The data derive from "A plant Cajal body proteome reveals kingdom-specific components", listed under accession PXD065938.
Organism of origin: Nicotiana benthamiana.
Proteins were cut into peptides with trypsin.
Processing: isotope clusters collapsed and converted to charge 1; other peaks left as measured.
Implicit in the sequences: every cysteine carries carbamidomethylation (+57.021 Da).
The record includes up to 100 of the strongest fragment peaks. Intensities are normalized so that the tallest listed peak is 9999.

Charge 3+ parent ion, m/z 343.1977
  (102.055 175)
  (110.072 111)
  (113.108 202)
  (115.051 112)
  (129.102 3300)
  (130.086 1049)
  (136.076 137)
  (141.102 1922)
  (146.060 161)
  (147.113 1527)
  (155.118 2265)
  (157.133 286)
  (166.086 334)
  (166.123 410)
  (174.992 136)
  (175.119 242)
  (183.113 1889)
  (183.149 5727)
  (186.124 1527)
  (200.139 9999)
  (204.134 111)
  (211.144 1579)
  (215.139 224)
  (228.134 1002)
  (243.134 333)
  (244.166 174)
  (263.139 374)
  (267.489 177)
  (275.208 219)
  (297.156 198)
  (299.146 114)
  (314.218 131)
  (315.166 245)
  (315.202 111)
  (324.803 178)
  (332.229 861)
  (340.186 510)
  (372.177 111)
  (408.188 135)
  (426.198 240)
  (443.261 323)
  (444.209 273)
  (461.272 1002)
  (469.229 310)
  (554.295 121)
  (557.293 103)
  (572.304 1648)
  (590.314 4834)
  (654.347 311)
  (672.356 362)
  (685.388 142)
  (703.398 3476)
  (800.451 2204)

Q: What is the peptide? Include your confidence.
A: NIPIEEGKK
Probability: 99%

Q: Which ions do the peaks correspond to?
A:
  147.113 y1
  275.208 y2
  332.229 y3
  461.272 y4
  590.314 y5
  703.398 y6
  800.451 y7
  267.489 y7³⁺
  228.134 b2
  129.102 y1-H2O
  130.086 y1-NH3
  314.218 y3-H2O
  315.202 y3-NH3
  443.261 y4-H2O
  572.304 y5-H2O
  685.388 y6-H2O
  200.139 a2
  183.149 IP-CO internal
  186.124 GK internal
  211.144 IP internal
  215.139 IE-CO internal
  243.134 IE internal
  297.156 EGK-H2O internal
  315.166 EGK internal
  340.186 PIE internal
  372.177 IEE internal
  444.209 EEGK internal
  469.229 PIEE internal
  654.347 PIEEGK internal
  102.055 imm E